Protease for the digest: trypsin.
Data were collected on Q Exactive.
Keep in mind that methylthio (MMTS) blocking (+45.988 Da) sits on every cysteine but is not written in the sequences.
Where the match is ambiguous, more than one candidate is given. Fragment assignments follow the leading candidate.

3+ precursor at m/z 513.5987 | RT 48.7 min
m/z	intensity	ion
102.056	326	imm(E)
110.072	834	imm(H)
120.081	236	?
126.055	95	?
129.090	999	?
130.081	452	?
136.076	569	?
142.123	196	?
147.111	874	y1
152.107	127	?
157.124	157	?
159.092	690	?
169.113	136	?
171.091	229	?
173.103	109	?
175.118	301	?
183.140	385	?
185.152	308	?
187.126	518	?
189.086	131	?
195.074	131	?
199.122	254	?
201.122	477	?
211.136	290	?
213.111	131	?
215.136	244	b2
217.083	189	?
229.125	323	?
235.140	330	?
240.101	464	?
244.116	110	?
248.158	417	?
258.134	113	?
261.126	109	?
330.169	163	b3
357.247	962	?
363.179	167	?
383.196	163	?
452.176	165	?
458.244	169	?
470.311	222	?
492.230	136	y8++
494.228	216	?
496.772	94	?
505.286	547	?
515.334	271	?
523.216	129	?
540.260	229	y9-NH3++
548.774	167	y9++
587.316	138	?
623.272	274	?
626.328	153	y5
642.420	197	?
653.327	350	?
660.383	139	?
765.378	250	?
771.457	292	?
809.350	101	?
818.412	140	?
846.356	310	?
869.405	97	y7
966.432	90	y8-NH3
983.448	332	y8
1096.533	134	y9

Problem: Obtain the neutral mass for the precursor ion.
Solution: The neutral mass is 1537.774 Da, from (m/z − 1.00728) × 3.

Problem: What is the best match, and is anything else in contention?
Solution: LTDIINNEHENVK
Match confidence: firm

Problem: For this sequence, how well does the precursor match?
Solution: The theoretical value, m/z 513.5985, yields a relative error of +0.4 ppm.

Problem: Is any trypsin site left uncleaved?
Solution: No site was missed.